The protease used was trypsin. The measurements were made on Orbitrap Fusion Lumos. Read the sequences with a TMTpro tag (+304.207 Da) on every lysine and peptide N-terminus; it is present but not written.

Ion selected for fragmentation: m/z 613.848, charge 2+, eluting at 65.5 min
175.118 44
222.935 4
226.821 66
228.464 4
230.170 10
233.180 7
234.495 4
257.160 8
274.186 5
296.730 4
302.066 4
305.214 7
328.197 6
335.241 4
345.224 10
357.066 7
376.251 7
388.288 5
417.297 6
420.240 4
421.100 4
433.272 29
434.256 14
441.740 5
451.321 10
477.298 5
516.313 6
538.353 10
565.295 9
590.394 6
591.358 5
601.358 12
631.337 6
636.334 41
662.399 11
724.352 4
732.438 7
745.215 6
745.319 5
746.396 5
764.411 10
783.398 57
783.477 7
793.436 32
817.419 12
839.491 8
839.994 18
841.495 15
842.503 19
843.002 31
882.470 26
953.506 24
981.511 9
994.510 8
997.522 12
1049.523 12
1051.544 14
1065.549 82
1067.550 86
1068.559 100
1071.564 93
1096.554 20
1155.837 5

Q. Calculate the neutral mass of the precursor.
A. With 1.00728 as the proton mass, (m/z − 1.00728) × 2 = 1225.681 Da.

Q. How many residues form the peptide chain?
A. Length: 8 residues.

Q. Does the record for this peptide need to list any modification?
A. Nope.

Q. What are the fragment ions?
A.
y1 175.118
y2 274.186
y3 345.224
y5 591.358
y6 662.399
y7 793.436
b1 434.256
b2 565.295
b3 636.334
b4 783.398
b5 882.470
b6 953.506
y2-NH3 257.160
y3-NH3 328.197
tag ion 305.214

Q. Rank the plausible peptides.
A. EMAFVAVR [99%]

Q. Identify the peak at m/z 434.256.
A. m/z 434.256 is labelled b1, which refers to the first residue (E), charge 1+.

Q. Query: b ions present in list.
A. b1, b2, b3, b4, b5 and b6.

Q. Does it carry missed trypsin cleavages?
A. No, none.